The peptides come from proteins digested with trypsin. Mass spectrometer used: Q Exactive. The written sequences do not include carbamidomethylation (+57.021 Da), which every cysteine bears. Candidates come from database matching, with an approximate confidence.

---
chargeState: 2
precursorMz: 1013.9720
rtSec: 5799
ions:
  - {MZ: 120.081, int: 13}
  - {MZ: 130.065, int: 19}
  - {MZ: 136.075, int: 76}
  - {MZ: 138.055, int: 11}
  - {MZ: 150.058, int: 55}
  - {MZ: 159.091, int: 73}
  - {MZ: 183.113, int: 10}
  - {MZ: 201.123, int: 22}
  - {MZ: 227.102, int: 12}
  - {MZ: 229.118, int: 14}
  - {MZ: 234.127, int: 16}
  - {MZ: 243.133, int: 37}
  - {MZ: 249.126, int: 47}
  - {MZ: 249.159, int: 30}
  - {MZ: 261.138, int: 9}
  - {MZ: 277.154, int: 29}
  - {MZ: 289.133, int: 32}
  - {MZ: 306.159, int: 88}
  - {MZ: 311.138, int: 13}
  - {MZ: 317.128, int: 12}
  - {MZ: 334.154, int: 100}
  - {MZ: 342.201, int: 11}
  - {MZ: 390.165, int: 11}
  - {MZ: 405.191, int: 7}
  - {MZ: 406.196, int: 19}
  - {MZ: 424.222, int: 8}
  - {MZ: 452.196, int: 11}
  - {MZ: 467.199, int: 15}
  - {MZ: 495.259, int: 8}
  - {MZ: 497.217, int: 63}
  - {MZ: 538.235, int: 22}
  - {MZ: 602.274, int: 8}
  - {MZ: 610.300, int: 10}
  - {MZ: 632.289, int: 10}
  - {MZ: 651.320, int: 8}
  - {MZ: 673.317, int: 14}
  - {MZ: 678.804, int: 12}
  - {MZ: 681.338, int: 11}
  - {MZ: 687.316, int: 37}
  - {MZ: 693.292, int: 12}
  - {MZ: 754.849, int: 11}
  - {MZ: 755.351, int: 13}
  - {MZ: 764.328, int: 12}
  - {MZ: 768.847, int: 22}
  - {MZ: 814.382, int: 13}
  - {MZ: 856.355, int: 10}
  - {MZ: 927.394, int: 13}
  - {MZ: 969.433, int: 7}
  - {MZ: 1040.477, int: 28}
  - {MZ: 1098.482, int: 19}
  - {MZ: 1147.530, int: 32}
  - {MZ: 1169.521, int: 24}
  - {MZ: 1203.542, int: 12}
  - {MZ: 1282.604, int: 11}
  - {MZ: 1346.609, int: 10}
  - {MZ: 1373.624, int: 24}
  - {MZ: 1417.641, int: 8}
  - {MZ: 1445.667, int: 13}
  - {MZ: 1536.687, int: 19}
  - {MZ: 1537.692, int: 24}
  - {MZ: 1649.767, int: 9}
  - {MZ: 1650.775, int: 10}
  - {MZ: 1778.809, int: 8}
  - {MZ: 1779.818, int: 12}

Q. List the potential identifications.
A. WFYIAGASHNPEYLEVM - high, 99%

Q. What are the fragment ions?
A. 150.058 (y1+) | 249.126 (y2+) | 1346.609 (y12+) | 1417.641 (y13+) | 334.154 (b2+) | 497.217 (b3+) | 610.300 (b4+) | 681.338 (b5+) | 1147.530 (b10+) | 1373.624 (b12+) | 687.316 (b12++) | 1536.687 (b13+) | 768.847 (b13++) | 1649.767 (b14+) | 1778.809 (b15+) | 678.804 (b12-NH3++) | 306.159 (a2+) | 201.123 (int. EV-CO) | 227.102 (int. PE) | 229.118 (int. EV) | 243.133 (int. LE) | 249.159 (int. YI-CO) | 277.154 (int. YI) | 311.138 (int. FY) | 342.201 (int. LEV) | 390.165 (int. PEY) | 406.196 (int. EYL) | 424.222 (int. FYI) | 495.259 (int. FYIA) | 632.289 (int. PEYLE) | 120.081 (imm. F) | 136.075 (imm. Y) | 159.091 (imm. W) | 1537.692 (b13+ M+1) | 1650.775 (b14+ M+1) | 1779.818 (b15+ M+1)

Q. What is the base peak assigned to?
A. The signal at m/z 334.154 corresponds to b2+, namely the first 2 residues (WF), charge 1+.